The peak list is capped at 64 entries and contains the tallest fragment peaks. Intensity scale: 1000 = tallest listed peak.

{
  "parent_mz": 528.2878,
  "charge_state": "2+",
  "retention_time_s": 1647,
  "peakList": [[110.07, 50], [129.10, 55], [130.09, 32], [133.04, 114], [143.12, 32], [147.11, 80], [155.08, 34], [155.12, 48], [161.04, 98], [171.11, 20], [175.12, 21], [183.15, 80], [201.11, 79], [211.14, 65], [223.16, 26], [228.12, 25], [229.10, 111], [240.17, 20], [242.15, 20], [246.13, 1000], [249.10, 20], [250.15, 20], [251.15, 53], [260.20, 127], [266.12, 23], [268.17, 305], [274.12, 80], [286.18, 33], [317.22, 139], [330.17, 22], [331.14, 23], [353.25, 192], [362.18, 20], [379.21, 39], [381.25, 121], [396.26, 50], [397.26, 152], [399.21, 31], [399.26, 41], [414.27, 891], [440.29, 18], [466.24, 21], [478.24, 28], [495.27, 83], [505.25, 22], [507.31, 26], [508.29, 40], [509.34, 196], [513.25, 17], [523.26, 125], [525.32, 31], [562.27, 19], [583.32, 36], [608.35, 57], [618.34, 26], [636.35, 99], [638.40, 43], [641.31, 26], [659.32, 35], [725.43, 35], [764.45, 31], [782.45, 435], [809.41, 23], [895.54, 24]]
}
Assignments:
110.07 → Imm-H
129.10 → y(1)-H2O
130.09 → y(1)-NH3
133.04 → a(1)
143.12 → internal-IG-CO
147.11 → y(1)
171.11 → internal-IG
223.16 → internal-HL-CO
242.15 → internal-IQ
246.13 → a(2)
251.15 → internal-HL
260.20 → y(2)
266.12 → internal-QH
274.12 → b(2)
331.14 → b(3)
379.21 → internal-IQH
397.26 → y(3)
466.24 → internal-SIQH
507.31 → y(4)-H2O
508.29 → y(4)-NH3
513.25 → b(5)-H2O
525.32 → y(4)
638.40 → y(5)
641.31 → b(6)-H2O
659.32 → b(6)
725.43 → y(6)
764.45 → y(7)-H2O
782.45 → y(7)
895.54 → y(8)
Best candidate: C(cam)IGSIQHLK
Confidence: low, 40%
Other contenders: C(cam)IGSLQHIK [low, 40%]; C(cam)LGSIQHLK [very low, 20%]
These differ only by I and L, which have the same mass.
Precursor neutral mass: 1054.561 Da

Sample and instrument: The analysed material came from Homo sapiens. Sample details: clinical group: histologically normal; time: adult; material: retina; extract: basic reversed-phase peptide fractionation; method: basic reversed-phase fractionation, LTQ Orbitrap Elite; fraction: 09. Digestion enzyme: trypsin. Fragmentation: HCD.